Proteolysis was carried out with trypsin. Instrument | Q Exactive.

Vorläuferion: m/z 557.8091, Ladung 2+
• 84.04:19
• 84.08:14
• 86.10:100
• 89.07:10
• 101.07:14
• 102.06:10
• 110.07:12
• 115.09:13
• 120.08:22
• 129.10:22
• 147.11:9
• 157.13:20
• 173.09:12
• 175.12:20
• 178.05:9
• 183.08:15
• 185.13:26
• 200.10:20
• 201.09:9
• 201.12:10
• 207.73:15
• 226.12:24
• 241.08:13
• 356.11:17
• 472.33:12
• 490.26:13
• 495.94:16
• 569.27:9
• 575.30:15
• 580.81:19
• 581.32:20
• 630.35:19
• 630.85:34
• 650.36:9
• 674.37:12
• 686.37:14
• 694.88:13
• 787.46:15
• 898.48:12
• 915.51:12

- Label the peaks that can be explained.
  * 84.04 = imm(E-H2O)
* 84.08 = imm(K-NH3)
* 86.10 = imm(L/I)
* 101.07 = imm(Q)
* 102.06 = imm(E)
* 129.10 = y1-H2O
* 147.11 = y1
* 183.08 = b2-NH3
* 200.10 = b2
* 575.30 = y5
* 674.37 = y6
* 787.46 = y7
* 898.48 = y8-NH3
* 915.51 = y8

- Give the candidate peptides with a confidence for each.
  AQQLVADLEK
Confidence in the match: secure, 99%
Other contenders: none found

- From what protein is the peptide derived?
  assimilatory sulfite reductase (ferredoxin) (RAM_34150, A0A9R0P2X4), residues 441 to 450.

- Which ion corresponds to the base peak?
  Peak m/z 86.10 -> imm(L/I): the immonium ion of leucine or isoleucine.

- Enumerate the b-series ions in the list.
  b2.

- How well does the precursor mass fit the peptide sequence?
  The error is +0.6 ppm relative to the theoretical m/z of 557.8088.